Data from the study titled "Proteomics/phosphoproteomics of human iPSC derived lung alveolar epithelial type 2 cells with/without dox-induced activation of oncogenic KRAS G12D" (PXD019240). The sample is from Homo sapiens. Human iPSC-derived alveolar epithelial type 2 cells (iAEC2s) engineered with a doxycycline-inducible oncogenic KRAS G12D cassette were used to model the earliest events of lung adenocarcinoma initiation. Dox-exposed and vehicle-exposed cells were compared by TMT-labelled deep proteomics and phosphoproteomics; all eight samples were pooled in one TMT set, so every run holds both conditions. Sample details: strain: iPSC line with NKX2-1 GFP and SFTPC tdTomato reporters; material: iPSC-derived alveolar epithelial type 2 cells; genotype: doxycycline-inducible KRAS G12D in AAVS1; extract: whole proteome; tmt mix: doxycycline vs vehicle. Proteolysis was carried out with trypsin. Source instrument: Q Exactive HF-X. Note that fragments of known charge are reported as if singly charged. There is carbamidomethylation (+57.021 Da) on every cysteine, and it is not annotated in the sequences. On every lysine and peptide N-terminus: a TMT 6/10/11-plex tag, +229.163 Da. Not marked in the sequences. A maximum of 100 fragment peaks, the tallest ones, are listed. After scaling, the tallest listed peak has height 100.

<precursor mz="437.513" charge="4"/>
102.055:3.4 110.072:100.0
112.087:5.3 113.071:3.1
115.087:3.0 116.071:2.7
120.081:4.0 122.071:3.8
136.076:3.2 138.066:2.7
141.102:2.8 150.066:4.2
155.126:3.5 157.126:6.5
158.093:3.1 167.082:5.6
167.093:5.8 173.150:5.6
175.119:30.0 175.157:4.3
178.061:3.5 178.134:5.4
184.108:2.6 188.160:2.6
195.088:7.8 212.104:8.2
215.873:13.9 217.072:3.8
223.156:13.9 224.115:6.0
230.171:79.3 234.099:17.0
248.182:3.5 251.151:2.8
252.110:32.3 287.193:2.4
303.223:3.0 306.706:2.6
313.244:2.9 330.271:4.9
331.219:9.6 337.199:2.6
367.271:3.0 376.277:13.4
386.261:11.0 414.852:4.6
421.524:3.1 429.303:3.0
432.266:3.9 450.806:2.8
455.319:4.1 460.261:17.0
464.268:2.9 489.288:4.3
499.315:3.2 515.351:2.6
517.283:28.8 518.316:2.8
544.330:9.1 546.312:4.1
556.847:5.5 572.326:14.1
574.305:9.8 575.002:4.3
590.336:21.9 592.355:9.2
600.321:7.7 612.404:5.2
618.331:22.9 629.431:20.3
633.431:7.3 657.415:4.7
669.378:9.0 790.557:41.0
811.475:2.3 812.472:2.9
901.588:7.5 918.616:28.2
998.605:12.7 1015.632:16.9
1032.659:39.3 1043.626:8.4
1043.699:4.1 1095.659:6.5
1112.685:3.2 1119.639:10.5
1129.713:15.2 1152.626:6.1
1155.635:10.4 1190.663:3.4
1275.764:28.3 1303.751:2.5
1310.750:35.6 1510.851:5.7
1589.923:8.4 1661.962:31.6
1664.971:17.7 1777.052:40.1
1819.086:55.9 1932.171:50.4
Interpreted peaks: 376.277 = y1 +K, 367.271 = y2++ +K, 790.557 = y3 +G, 918.616 = y4 +Q, 1032.659 = y5 +N, 1129.713 = y6 +P, 331.219 = b1 +T, 460.261 = b2 +E, 517.283 = b3 +G, 618.331 = b4 +T, 901.588 = y4-NH3, 1015.632 = y5-NH3, 1112.685 = y6-NH3, 556.847 = y6-NH3++, 600.321 = b4-H2O, 303.223 = a1, 432.266 = a2, 489.288 = a3, 590.336 = a4, 102.055 = E immonium, 230.171 = whole tag
Match: TEGTPNQGKK (0.99)
Modified residues: only the fixed ones
Molecular formula: C67[13C]12H134N17[15N]3O23
Calculated mass: 1746.0244 Da
Intensity explained: 31%
Bond coverage: 9 of 9
Protein's organism: Homo sapiens
Neutral mass: 1746.023 Da
Order not shown by the fragments: none